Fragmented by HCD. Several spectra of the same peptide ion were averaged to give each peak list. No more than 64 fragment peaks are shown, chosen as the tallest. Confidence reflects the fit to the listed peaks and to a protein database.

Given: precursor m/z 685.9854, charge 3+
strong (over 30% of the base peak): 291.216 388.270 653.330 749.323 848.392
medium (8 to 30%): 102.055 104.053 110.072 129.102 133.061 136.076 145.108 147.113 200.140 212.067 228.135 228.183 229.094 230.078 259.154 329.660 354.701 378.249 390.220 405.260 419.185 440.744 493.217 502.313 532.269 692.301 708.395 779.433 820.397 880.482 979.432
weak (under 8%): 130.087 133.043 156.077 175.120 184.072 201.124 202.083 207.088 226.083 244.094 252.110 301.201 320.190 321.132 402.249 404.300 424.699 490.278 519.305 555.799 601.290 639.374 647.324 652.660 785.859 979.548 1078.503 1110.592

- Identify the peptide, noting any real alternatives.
  (itraq4)-NC(cam)LC(cam)GVMVTAS(ph)HNPK(itraq4) (0.99)

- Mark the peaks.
  Imm-M	104.053
Imm-H	110.072
Imm-C(cam)	133.043
tag ion	145.108
int VT	201.124
int HN	252.110
b(1)	259.154
y(1)	291.216
y(4)^2	320.190
y(5)-H3PO4^2	354.701
y(2)	388.270
y(6)-H3PO4^2	390.220
b(2)	419.185
y(7)-H3PO4^2	440.744
y(8)-H3PO4^2	490.278
y(3)	502.313
b(3)	532.269
y(9)-H3PO4^2	555.799
y(4)	639.374
parent-H3PO4^3	653.330
b(4)	692.301
y(5)-H3PO4	708.395
b(5)	749.323
y(6)-H3PO4	779.433
b(13)-H3PO4^2	785.859
a(6)	820.397
b(6)	848.392
y(7)-H3PO4	880.482
b(7)	979.432
y(8)-H3PO4	979.548
b(8)	1078.503
y(9)-H3PO4	1110.592

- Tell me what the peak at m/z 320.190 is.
  Identity of m/z 320.190: y(4)^2 - the last 4 residues (HNPK), charge 2+.